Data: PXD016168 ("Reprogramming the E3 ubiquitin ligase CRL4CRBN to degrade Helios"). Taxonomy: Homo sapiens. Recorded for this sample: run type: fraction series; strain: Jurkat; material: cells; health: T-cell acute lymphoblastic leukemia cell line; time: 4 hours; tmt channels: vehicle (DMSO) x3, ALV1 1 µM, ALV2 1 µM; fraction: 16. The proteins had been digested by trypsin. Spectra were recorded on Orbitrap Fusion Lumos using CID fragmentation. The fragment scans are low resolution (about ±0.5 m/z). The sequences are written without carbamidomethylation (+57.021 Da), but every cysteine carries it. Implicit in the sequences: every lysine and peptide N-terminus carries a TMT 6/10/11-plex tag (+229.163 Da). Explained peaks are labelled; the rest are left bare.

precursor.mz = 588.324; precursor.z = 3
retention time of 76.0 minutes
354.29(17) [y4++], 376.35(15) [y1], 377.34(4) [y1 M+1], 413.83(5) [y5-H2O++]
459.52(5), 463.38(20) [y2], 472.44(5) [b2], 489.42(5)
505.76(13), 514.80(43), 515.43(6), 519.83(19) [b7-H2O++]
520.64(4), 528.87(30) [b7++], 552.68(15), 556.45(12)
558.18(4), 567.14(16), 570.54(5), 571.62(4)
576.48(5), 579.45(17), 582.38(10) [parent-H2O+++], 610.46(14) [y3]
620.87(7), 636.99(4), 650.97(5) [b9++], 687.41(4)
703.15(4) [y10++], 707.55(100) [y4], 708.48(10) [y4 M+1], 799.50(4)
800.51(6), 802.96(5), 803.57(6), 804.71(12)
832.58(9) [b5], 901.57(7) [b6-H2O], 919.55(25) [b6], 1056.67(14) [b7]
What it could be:
- ELLSCSHPFSK [firm, 99%]
Theoretical neutral mass: 1761.9489 Da | Matched intensity: 61% | Taxon: Homo sapiens | Measured neutral mass: 1761.950 Da